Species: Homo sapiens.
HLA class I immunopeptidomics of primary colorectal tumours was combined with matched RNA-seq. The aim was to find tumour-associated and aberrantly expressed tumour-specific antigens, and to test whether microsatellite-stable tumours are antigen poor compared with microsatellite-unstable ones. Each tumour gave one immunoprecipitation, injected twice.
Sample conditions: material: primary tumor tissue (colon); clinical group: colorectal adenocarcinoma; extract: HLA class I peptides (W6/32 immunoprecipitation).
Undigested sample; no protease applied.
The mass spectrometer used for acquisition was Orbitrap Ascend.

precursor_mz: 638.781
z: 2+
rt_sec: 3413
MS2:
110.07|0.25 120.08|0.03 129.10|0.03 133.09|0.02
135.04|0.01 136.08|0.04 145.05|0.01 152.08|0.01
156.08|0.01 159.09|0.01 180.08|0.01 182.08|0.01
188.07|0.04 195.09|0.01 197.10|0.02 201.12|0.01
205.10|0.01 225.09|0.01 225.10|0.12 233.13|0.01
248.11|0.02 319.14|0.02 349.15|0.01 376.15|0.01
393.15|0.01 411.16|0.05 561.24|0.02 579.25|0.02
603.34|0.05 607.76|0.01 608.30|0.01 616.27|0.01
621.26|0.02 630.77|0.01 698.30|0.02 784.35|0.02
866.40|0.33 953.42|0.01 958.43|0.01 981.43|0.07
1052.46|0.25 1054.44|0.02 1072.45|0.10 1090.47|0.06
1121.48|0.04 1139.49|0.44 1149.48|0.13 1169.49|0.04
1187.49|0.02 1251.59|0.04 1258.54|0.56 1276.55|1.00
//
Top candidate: HSADMRPYNW
Probability: 0.99
PTMs: none
Matched intensity: 66%
Cleavages seen: 7 of 9
Protein: F-box/WD repeat-containing protein 5 (FBXW5, Q969U6)
Ions assigned: y1 = 205.10, y2 = 319.14, y4 = 579.25, y6 = 866.40, y7 = 981.43, y8 = 1052.46, y9 = 1139.49, b2 = 225.10, b4 = 411.16, b6 = 698.30, b8 = 958.43, y9-H2O = 1121.48, y9-H2O^2 = 561.24, b4-H2O = 393.15, a2 = 197.10, prec = 1276.55, immonium H = 110.07, immonium Y = 136.08, immonium W = 159.09